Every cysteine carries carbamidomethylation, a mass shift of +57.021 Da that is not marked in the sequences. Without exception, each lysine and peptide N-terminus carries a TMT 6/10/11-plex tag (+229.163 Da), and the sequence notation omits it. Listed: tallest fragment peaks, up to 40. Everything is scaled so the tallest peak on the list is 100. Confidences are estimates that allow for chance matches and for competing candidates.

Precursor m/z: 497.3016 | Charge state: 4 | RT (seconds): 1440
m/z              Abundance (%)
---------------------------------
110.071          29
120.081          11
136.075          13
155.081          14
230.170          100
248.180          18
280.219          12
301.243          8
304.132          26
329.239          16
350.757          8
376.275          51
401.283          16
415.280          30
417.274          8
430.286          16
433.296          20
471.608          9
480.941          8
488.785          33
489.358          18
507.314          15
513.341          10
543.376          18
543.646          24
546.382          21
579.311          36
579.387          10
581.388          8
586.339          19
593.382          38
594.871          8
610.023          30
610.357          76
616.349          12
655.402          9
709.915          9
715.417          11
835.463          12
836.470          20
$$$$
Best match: KLEPVYTELGK with a sodium ion in place of a proton (+21.982 Da) (unlocalised) (90%)
Precursor neutral mass: 1985.177 Da
Peaks accounted for: Imm-Y 136.075 | whole tag 230.170 | b2++ 350.757 | y1 376.275 | b3++ 415.280 | y2 433.296 | b5++ 513.341 | y3 546.382 | b6++ 594.871

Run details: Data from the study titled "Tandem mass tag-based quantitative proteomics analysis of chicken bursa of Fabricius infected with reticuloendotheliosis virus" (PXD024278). Sampled organism(s): Gallus gallus. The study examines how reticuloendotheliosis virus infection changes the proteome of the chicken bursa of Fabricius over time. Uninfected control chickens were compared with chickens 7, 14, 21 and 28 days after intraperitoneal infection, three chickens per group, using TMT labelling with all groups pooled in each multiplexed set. Bursa ground in liquid nitrogen, TCA/acetone precipitation, SDS lysis, trypsin digestion, TMT labelling and pooling, high-pH reversed-phase fractionation into 6 fractions; nanoLC (EASY-nLC 1000) Q Exactive Plus DDA. Recorded for this sample: strain: specific-pathogen-free chicken; material: bursa of Fabricius; fraction: 5. Protein cleavage by trypsin. Acquired on Q Exactive Plus with HCD.